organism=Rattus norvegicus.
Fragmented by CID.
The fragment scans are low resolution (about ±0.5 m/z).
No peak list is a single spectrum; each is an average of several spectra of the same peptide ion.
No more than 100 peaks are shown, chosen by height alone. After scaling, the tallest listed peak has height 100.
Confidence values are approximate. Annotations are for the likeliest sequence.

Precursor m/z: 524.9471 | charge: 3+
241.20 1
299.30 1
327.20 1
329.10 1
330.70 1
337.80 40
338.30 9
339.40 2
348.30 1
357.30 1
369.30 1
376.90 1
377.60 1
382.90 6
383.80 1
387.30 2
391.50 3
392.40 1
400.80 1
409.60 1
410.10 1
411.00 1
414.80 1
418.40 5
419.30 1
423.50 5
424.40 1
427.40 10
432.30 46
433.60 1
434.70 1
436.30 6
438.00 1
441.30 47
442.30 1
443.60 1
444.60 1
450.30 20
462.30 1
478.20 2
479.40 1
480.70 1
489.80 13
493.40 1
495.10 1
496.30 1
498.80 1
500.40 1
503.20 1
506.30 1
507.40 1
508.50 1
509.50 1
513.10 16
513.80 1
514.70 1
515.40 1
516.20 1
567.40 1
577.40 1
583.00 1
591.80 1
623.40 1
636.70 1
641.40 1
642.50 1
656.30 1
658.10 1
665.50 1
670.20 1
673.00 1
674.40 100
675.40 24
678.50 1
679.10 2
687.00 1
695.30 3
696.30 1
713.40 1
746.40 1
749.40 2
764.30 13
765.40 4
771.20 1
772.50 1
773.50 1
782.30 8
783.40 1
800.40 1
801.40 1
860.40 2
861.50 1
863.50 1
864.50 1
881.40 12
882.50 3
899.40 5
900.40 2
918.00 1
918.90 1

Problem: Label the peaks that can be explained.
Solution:
ion	m/z
y6	674.40
y6++	337.80
b8	899.40
b8++	450.30
b6-H2O	695.30
b7-H2O	782.30
b8-H2O	881.40
b8-H2O++	441.30
b9-H2O++	489.80
y6 M+1	675.40
b6-H2O M+1	696.30
b7-H2O M+1	783.40
b8-H2O M+1	882.50
b8 M+1	900.40

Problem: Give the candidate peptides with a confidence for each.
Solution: EEKPTQSVPVSFPK
Match confidence: 99%